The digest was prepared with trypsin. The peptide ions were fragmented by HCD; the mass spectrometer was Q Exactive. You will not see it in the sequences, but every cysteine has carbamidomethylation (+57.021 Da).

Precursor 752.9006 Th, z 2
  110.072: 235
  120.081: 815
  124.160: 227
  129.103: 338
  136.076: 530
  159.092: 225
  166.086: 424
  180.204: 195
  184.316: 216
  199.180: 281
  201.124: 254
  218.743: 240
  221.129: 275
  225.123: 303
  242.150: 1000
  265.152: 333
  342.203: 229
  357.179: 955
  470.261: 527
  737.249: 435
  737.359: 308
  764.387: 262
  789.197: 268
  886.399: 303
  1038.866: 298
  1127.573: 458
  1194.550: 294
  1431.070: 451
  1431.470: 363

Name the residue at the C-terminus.
F, phenylalanine.

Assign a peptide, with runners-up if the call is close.
IQDLIDDKDALVF
P(correct): 99%

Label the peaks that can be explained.
imm F at 120.081; y1 at 166.086; b2-NH3 at 225.123; b2 at 242.150; y2 at 265.152; internal-DLI at 342.203; b3 at 357.179; b4 at 470.261; b10 at 1127.573

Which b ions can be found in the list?
b2, b3, b4 and b10.

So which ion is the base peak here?
m/z 242.150 is due to b2, that is, the first 2 residues (IQ), charge 1+.

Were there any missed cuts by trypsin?
Missed cleavage count: 1; located after K8.